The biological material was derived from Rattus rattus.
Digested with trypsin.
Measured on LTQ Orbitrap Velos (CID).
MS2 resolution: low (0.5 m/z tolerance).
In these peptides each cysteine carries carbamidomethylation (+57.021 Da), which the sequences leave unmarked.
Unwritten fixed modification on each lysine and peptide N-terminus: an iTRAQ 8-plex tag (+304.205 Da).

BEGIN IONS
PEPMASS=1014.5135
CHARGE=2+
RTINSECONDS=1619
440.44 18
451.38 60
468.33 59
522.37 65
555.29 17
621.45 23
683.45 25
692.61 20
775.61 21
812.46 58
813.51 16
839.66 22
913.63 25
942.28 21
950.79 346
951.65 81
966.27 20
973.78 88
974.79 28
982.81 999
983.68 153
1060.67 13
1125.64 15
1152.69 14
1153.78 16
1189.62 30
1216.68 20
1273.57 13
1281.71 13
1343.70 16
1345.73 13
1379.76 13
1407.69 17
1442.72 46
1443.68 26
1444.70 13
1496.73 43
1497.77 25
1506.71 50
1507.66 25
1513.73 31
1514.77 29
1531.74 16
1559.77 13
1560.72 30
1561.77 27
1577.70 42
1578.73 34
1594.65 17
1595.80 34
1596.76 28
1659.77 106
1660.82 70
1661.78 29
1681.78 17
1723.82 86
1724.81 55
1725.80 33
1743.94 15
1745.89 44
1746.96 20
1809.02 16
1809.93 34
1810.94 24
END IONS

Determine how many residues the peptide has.
A total of 12 residues.

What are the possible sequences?
YSQETM(ox)EM(ox)AVAK
Chance of being right: 0.99

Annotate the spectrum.
y1 at 451.38, b1 at 468.33, y2 at 522.37, y3 at 621.45, b3 at 683.45, b4 at 812.46, b4 13C at 813.51, y5 at 839.66, b5 at 913.63, b7 at 1189.62, y8 at 1216.68, b9 at 1407.69, b10 at 1506.71, b10 13C at 1507.66, b11-H2O at 1559.77, b11 at 1577.70, b11 13C at 1578.73